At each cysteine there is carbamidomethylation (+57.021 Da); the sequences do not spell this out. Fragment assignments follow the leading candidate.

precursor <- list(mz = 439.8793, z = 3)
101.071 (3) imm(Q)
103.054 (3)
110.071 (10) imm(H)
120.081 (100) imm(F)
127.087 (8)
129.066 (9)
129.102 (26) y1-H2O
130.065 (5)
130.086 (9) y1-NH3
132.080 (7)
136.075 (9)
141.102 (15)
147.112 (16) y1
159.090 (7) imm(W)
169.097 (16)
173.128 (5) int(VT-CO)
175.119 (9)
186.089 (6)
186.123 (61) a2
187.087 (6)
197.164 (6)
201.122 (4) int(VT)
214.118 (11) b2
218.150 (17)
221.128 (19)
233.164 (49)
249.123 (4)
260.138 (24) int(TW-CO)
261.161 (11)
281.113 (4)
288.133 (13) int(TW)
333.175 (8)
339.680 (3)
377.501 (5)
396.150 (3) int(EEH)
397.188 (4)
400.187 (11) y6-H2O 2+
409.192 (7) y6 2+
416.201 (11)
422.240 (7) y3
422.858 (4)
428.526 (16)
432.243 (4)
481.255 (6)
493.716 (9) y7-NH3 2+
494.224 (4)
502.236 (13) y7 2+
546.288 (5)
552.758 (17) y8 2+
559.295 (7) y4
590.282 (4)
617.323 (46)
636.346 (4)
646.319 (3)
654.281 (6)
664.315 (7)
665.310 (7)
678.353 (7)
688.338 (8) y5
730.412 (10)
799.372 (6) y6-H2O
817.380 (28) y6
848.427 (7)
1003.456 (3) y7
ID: NVTWEEHFQK - confident, 99%
Mods: none | Elemental formula: C60H84N16O18 | Monoisotopic mass: 1316.6149 Da | Mass error: +0.8 ppm | Backbone bonds with an ion: 7 of 9 | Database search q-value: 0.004 | Precursor neutral mass: 1316.616 Da | Cleavage: one end was not made by the enzyme

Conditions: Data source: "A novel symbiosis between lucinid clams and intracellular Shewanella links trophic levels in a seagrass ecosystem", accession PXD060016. Metaproteomic study of gill tissue from the lucinid clam Loripes orbiculatus collected in intertidal seagrass meadows at two sites, characterising the sulfur-oxidizing symbiont and a novel intracellular Shewanella symbiont. Twenty specimens (10 per site) were analysed. Sample details: organism: Loripes orbiculatus with symbionts (Candidatus Thiodiazotropha taylori, Shewanella sp.); material: gill tissue; setting: intertidal seagrass sediment. Cleavage enzyme: trypsin. The spectra come from Q Exactive HF, and fragmentation was by HCD.